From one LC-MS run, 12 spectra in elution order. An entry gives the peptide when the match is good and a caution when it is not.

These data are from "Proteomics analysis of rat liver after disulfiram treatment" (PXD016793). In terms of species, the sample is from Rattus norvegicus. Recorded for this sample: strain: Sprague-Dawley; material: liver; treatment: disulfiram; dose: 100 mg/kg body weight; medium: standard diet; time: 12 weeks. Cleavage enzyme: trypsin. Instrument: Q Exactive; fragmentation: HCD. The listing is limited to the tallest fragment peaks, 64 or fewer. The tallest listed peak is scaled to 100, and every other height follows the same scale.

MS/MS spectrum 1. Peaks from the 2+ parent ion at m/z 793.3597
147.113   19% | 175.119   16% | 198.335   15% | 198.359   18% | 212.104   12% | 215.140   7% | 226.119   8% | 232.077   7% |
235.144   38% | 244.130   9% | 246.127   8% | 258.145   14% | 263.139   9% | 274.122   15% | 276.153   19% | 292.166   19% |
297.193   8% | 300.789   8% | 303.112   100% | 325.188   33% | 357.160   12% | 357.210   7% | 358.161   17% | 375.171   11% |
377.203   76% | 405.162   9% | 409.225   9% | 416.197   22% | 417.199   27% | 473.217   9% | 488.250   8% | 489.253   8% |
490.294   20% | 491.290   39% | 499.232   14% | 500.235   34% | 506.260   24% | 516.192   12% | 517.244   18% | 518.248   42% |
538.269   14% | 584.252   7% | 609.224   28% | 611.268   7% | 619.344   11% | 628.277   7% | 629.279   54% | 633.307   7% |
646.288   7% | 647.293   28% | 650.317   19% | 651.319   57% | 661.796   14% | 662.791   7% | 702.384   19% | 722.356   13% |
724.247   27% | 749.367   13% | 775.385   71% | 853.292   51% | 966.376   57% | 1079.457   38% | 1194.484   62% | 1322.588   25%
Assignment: VYKDLLEDC[+57.0215]C[+57.0215]NR as its M+1 isotope
P(correct): 0.99
Modified residues: carbamidomethylation on C9 and carbamidomethylation on C10
Peak labels: y1 (175.119), a2 (235.144), b2 (263.139), internal KDL (357.210), internal LED (358.161), b4-H2O (488.250), b4 (506.260), y4 (609.224), b5 (619.344), y10²⁺ (661.796), y5 (724.247), y6 (853.292), y7 (966.376), y8 (1079.457), y9 (1194.484), y10 (1322.588)

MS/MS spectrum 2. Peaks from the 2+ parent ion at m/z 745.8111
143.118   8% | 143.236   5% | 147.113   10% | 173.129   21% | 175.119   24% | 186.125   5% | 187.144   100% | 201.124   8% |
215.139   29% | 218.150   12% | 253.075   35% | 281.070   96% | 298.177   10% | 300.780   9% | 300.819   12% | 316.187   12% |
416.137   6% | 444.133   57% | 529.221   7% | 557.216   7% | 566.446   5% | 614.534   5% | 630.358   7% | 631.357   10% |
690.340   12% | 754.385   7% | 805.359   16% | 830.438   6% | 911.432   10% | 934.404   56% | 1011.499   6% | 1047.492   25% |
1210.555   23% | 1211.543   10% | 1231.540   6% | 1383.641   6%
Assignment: C[+39.9949]HYIEDNC[+57.0215]LQR
P(correct): 0.75
Peak labels: y1 (175.119), a2 (253.075), b2 (281.070), a3 (416.137), b3 (444.133), a4 (529.221), b4 (557.216), y5 (690.340), y6 (805.359), y7 (934.404), y8 (1047.492), y9 (1210.555)

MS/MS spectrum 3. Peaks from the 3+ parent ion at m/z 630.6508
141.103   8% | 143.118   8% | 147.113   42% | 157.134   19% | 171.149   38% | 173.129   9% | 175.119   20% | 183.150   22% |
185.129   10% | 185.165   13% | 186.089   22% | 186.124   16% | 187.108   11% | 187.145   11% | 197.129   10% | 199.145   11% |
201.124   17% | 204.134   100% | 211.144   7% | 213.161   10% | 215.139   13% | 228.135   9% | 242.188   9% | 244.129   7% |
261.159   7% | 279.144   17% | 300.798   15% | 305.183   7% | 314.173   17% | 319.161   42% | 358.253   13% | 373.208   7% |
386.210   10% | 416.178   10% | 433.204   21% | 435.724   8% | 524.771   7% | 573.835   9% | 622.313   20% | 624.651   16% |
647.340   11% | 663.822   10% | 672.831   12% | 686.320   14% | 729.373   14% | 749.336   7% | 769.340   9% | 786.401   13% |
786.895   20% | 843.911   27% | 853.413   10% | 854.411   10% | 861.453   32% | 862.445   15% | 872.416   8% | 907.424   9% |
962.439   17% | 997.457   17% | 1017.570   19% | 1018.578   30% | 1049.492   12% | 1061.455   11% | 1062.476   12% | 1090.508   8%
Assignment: ERRDEIAIMETINN[+0.9840]GK
P(correct): 0.99
Modified residues: deamidation on N14
Peak labels: y1 (147.113), internal IA-CO (157.134), internal IA (185.129), y2-H2O (186.124), y2-NH3 (187.108), internal TI-CO (187.145), internal TI-H2O (197.129), y2 (204.134), internal TI (215.139), internal IN (228.135), b4²⁺ (279.144), internal EIA (314.173), y3 (319.161), y4-NH3 (416.178), y4 (433.204), b7²⁺ (435.724), b10²⁺ (622.313), p-H2O³⁺ (624.651), y6 (647.340), b11-H2O²⁺ (663.822), b11²⁺ (672.831), b5 (686.320), b12²⁺ (729.373), b13²⁺ (786.401), b14²⁺ (843.911), b7-NH3 (853.413), b7-NH3 13C (854.411), b15²⁺ (872.416), y8 (907.424)

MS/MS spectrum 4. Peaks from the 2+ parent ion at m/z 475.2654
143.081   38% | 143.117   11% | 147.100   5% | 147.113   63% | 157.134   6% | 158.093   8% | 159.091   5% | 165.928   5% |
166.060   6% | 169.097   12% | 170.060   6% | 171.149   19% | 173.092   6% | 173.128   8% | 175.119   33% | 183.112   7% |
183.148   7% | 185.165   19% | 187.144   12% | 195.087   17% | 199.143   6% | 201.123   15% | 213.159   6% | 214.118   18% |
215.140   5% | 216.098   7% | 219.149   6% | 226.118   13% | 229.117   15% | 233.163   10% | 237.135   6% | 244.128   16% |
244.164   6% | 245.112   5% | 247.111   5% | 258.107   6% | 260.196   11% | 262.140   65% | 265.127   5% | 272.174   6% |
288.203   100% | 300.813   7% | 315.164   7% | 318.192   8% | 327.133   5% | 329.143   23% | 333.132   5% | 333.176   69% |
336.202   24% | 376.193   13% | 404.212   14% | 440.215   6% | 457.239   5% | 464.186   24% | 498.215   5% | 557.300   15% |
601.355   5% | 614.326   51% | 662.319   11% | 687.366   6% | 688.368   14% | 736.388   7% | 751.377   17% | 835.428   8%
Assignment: VVHGPGDIR
P(correct): 0.98
Modified residues: none | Termini: one end was not made by the enzyme
Peak labels: y1-NH3 (158.093), a2 (171.149), y1 (175.119), b2 (199.143), y2 (288.203), b3-H2O (318.192), b3 (336.202), y7²⁺ (376.193), y5 (557.300), y6 (614.326), b7 (662.319), y7 (751.377)

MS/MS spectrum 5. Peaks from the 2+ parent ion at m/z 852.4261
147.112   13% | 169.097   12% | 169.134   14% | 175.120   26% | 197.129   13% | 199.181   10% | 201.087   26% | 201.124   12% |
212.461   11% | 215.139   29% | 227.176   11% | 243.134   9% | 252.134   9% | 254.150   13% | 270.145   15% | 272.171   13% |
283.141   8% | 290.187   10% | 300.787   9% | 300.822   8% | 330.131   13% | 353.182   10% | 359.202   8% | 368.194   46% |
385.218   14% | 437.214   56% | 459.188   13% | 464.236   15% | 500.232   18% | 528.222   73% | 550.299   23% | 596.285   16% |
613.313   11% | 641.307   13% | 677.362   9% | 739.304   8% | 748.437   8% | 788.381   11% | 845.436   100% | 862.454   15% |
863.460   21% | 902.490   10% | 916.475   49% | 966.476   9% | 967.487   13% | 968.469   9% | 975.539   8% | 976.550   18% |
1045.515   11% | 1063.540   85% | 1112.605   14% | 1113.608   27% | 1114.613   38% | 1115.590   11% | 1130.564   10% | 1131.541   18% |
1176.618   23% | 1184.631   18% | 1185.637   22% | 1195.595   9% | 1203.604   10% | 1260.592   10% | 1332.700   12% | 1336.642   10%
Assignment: [+26.0157]-LGGNC[+57.0215]IFAPANVTSEK
P(correct): 0.90
Modified residues: an acetaldehyde adduct on the N-terminus and carbamidomethylation on C5
Peak labels: y1 (147.112), internal AP (169.097), a2 (169.134), b2 (197.129), internal VT (201.124), b3 (254.150), internal PAN (283.141), b4 (368.194), y4 (464.236), b5 (528.222), a6 (613.313), b6 (641.307), b7 (788.381), y8 (845.436), y9 (916.475), y10-H2O (1045.515), y10 (1063.540), y11 (1176.618), y12 (1336.642)

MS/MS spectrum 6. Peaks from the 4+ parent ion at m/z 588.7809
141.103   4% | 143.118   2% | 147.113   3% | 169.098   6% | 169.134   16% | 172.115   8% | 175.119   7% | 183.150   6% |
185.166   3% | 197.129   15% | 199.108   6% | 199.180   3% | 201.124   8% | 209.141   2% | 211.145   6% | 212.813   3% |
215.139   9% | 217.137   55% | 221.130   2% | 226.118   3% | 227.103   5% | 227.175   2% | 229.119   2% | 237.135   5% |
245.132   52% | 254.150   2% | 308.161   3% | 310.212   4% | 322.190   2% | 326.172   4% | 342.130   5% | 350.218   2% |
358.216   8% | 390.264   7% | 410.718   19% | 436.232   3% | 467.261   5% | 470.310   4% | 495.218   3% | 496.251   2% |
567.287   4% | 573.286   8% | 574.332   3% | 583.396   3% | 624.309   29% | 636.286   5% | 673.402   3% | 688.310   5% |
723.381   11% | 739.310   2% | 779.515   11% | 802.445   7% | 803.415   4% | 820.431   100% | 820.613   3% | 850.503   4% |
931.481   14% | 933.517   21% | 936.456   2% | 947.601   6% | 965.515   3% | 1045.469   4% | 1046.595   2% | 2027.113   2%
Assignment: ELLVHVEEMPEDELDHNFR as its M+1 isotope
P(correct): 0.90
Modified residues: none
Peak labels: y1 (175.119), a2 (215.139), y2 (322.190), y3 (436.232), y4 (573.286), b5-H2O (574.332), y10²⁺ (636.286), b6-H2O (673.402), y5 (688.310), b7-H2O (802.445), b8-H2O (931.481), y8 (1045.469)

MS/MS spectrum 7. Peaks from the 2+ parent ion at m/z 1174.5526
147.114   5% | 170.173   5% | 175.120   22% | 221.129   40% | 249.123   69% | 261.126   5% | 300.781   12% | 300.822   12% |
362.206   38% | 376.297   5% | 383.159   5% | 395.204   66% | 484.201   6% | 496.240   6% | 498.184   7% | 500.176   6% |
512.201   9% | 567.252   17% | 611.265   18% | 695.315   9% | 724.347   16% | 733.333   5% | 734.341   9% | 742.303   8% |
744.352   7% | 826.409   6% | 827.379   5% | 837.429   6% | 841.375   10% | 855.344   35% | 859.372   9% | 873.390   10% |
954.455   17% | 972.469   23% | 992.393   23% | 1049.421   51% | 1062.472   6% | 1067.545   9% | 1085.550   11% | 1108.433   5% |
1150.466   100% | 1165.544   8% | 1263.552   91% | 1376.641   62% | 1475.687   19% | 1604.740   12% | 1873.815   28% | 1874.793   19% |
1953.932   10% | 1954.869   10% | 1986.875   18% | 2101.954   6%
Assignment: TFLLD[-18.0106]GDEVIITGHC[+57.0215]QGDGYR
P(correct): 0.45
Other contenders: TFLLDGD[-18.0106]EVIITGHC[+57.0215]QGDGYR (confidence 0.45)
Peak labels under the best match: y1 (175.120), a2 (221.129), b2 (249.123), b3 (362.206), internal LD[-18.0106]GD (383.159), y3 (395.204), y5 (567.252), y6 (695.315), b7 (744.352), y7 (855.344), b8 (873.390), b9-H2O (954.455), b9 (972.469), y8 (992.393), y9 (1049.421), b10-H2O (1067.545), b10 (1085.550), y10 (1150.466), p-H2O²⁺ (1165.544), y11 (1263.552), y12 (1376.641), y13 (1475.687), y14 (1604.740), y17 (1873.815), b18 (1953.932), y18 (1986.875)

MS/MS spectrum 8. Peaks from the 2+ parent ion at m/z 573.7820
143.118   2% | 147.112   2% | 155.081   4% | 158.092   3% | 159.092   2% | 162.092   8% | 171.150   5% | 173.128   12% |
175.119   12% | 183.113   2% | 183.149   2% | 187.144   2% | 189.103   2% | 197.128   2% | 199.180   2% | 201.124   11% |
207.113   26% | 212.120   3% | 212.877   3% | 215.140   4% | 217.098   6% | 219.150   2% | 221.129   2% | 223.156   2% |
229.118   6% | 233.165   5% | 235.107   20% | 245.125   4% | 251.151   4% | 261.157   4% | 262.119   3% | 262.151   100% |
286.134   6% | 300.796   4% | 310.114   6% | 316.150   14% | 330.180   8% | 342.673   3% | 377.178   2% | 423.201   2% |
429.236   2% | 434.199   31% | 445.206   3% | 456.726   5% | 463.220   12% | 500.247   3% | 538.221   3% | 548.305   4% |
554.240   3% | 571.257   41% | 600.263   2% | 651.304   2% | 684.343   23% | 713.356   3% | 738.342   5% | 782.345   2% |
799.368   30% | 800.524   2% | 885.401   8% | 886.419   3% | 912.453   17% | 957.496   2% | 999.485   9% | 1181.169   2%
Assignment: FSLDLHGDSR
P(correct): 0.99
Modified residues: none | Termini: one end was not made by the enzyme
Peak labels: y1-NH3 (158.092), internal SL-CO (173.128), y1 (175.119), internal SL-H2O (183.113), internal SL (201.124), a2 (207.113), b2-H2O (217.098), internal LH-CO (223.156), internal LD (229.118), b2 (235.107), y2-NH3 (245.125), internal LH (251.151), y2 (262.151), y5²⁺ (286.134), internal HGD (310.114), internal SLD (316.150), b3-H2O (330.180), y6²⁺ (342.673), y3 (377.178), internal DLHG (423.201), internal SLDL (429.236), y4 (434.199), b4-H2O (445.206), y8²⁺ (456.726), b4 (463.220), y9²⁺ (500.247), y5 (571.257), y6 (684.343), b6 (713.356), y7-NH3 (782.345), y7 (799.368), b8 (885.401), y8 (912.453), y9 (999.485)

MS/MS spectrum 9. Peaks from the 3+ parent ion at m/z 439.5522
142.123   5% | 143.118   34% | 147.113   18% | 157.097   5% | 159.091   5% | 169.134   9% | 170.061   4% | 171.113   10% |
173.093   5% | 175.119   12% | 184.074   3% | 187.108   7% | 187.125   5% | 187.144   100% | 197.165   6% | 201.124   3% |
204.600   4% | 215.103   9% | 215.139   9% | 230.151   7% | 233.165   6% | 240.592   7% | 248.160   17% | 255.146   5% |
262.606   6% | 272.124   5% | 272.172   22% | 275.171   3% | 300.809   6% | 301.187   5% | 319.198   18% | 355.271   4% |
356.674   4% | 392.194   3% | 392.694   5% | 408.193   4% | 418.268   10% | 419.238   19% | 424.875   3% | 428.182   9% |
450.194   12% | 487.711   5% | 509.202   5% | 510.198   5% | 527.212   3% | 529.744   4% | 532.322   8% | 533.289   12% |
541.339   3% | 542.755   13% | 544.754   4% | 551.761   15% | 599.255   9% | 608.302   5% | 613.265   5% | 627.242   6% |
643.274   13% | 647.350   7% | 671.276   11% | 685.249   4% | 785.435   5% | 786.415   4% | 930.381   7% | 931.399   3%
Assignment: TLGVDFIDVATK + a calcium ion in place of two protons (+37.947 Da) (site open)
P(correct): 0.90
Peak labels: internal LG-CO (143.118), y1 (147.113), internal GV (157.097), internal LG (171.113), internal AT (173.093), internal DV-CO (187.108), a2 (187.144), y4-NH3²⁺ (201.124), internal DV (215.103), b2 (215.139), y2-H2O (230.151), y2 (248.160), y3-H2O (301.187), y3 (319.198), y4 (418.268), y5 (533.289), y10-H2O²⁺ (542.755), y10²⁺ (551.761), y11²⁺ (608.302), a6 (643.274), b6 (671.276)

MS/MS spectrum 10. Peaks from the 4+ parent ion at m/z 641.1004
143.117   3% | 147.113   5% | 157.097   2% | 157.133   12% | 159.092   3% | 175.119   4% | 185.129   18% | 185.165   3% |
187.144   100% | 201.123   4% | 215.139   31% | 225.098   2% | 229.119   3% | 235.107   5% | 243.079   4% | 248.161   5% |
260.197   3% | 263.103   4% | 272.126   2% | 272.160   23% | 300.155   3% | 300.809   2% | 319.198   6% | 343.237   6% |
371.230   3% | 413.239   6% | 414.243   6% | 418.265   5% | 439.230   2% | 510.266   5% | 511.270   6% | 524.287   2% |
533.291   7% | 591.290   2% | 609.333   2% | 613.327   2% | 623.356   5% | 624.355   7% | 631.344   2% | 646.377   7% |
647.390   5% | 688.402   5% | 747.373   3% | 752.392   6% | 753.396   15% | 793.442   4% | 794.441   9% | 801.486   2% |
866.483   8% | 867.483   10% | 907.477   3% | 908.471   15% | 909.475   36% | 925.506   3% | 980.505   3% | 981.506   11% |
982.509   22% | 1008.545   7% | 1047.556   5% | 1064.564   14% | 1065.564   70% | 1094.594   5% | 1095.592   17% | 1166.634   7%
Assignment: IPSHAVVARN[+0.9840]GDGKEDLIWEILK
P(correct): 0.35
Other contenders: IPSHAVVARNGDGKEDLIWEILK as its M+1 isotope (confidence 0.10)
Peak labels under the best match: y1 (147.113), imm(W) (159.092), y3²⁺ (187.144), y2 (260.197), y5 (688.402), y6 (801.486)

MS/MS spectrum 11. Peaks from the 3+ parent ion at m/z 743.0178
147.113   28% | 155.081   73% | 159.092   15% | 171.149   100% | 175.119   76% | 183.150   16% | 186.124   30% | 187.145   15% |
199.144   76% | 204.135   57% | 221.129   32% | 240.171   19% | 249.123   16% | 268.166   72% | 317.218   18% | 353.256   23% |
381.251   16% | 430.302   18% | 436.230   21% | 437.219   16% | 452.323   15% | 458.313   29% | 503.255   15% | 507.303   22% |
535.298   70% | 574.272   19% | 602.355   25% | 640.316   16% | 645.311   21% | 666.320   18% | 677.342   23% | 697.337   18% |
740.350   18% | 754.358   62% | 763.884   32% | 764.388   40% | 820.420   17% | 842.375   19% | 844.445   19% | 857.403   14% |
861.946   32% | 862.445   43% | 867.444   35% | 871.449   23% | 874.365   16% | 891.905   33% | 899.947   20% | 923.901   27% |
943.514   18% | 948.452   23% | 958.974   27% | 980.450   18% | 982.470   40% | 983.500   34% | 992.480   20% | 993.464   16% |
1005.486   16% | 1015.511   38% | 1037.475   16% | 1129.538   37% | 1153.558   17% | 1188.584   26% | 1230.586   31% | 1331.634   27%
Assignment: GPLLVQDVVFTDEM[+15.9949]AHFDR and a sodium ion in place of a proton (+21.982 Da), position not fixed by the fragments
P(correct): 0.90
Peak labels: b2 (155.081), y1 (175.119), a3 (240.171), b3 (268.166), a4 (353.256), b4 (381.251), y3 (437.219), y4 (574.272), y5 (645.311), y14-CH4SO²⁺ (842.375), b8 (844.445), y14²⁺ (874.365), y15-CH4SO²⁺ (891.905), y15²⁺ (923.901), b9 (943.514), y16-CH4SO²⁺ (948.452), y16²⁺ (980.450)

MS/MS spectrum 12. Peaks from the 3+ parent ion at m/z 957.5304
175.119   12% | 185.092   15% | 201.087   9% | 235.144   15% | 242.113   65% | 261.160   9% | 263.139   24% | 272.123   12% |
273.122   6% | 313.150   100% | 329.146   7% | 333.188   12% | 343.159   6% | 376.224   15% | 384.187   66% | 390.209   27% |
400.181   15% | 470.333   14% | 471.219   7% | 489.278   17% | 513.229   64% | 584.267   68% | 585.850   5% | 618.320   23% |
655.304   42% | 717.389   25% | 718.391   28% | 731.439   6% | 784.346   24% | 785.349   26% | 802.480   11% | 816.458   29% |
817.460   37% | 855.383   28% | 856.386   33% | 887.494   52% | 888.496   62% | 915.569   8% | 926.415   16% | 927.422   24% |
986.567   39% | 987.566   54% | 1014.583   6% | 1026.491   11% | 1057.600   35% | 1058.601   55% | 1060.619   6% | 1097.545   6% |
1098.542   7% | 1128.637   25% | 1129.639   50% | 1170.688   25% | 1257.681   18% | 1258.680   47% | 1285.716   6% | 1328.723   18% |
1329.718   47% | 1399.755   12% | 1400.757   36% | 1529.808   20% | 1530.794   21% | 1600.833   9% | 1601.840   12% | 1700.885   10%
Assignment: VYLVQVLYHVEELDPSALANFPLLK
P(correct): 0.90
Modified residues: none | Termini: one end was not made by the enzyme
Peak labels: a2 (235.144), b2 (263.139), b3 (376.224), y4 (470.333), y11²⁺ (585.850), y6 (731.439), y7 (802.480), y8 (915.569), y11 (1170.688), y12 (1285.716), b14 (1700.885)